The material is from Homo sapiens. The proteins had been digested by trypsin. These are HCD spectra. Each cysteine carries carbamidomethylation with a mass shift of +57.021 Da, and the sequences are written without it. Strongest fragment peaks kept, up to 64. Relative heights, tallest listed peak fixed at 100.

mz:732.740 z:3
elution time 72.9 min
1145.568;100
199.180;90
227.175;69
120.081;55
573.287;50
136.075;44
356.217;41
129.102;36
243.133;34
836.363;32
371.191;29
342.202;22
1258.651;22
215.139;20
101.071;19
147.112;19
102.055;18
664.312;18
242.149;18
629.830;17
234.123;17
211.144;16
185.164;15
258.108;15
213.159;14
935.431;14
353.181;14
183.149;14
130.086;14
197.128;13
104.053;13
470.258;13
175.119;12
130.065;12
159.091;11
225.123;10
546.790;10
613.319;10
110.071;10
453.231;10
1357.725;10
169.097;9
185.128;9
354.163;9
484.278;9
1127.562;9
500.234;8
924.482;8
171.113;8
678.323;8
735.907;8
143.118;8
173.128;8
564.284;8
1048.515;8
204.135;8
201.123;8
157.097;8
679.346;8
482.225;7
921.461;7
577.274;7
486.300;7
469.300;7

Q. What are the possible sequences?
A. LLELQELVLPLVGN[+0.9840]HEGHGK - very high, 99%

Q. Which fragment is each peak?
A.
- 101.071: imm(Q)
- 102.055: imm(E)
- 110.071: imm(H)
- 129.102: y1-H2O
- 130.086: y1-NH3
- 147.112: y1
- 157.097: int(VG)
- 183.149: int(LP-CO)
- 185.164: int(LV-CO)
- 199.180: a2
- 204.135: y2
- 211.144: int(LP)
- 213.159: int(LV)
- 215.139: int(LE-CO)
- 225.123: int(LE-H2O)
- 227.175: b2
- 242.149: int(LQ)
- 243.133: int(LE)
- 258.108: int(QE)
- 342.202: int(ELV)
- 353.181: int(ELQ-H2O)
- 356.217: b3
- 371.191: int(ELQ)
- 469.300: b4
- 470.258: int(QELV)
- 484.278: int(LELQ)
- 500.234: int(ELQE)
- 564.284: y11-H2O^2
- 573.287: y11^2
- 629.830: y12^2
- 664.312: y6
- 735.907: y14^2
- 836.363: y8
- 935.431: y9
- 1048.515: y10
- 1127.562: y11-H2O
- 1145.568: y11
- 1258.651: y12
- 1357.725: y13

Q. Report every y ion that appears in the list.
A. y1, y2, y6, y8, y9, y10, y11, y12, y13 and y14.

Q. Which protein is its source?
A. Golgin subfamily A member 6A (GOLGA6A, Q9NYA3), residues 603 to 622 (other genes whose proteins hold it: 3).

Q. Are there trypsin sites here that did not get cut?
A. There are none.

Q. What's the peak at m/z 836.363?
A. m/z 836.363: y8, the last 8 residues (GNHEGHGK), charge 1+.